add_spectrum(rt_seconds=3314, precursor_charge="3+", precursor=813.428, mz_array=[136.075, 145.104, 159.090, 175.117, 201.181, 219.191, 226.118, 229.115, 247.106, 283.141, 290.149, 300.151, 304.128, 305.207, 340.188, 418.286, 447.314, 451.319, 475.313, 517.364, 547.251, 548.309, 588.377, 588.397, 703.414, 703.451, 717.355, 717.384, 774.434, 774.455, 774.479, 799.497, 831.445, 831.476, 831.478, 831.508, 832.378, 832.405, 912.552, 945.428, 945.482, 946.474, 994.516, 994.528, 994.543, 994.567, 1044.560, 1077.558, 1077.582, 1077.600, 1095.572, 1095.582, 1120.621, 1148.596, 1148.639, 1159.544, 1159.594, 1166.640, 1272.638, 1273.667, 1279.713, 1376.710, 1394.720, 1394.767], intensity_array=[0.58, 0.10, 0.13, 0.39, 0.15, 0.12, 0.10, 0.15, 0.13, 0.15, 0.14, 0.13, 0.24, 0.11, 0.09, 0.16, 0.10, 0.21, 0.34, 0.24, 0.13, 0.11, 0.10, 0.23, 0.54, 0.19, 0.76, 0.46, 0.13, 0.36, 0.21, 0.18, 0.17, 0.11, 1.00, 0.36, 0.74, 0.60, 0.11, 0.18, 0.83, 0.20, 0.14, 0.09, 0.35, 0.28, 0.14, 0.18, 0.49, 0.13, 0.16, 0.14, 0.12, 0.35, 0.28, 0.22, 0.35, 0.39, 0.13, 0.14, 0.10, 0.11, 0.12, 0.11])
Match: [+304.2054]-GLIDAGYTAIDVLN[+0.9840]GIAWDR (prob. 99%)
Mods: an iTRAQ 8-plex tag on the N-terminus and deamidation on N14
Formula: C103[13C]7H172N27[15N]O34
Share of listed intensity explained: 56%
Bonds covered: 16 of 19
Protein: non-specific serine/threonine protein kinase (Ahy_B05g073906, A0A444YXD0)
Protein positions: 279-298
Residues the ladder does not order: G1-L2, G15-I16, A17-W18
Labelled peaks:
Imm-Y	136.075
Imm-W	159.090
y1	175.117
int. ID	229.115
y2	290.149
int. IDA	300.151
a2	447.314
b2	475.313
y4	547.251
b3	588.397
b4	703.414
y6	717.355
b5	774.455
b6	831.478
y7	832.405
y8	945.482
b7	994.543
y9	1044.560
b8-H2O	1077.582
b8	1095.582
b9-H2O	1148.639
y10	1159.594
b9	1166.640
y11	1272.638
b10	1279.713
b11-H2O	1376.710
b11	1394.767

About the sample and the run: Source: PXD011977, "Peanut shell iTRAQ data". Species of origin: Arachis hypogaea. Recorded for this sample: run type: fraction series; material: shell; extract: high-pH reversed-phase peptide fraction; itraq channels: mixed treatment conditions. Proteins were digested with trypsin. Spectra were acquired on TripleTOF 5600.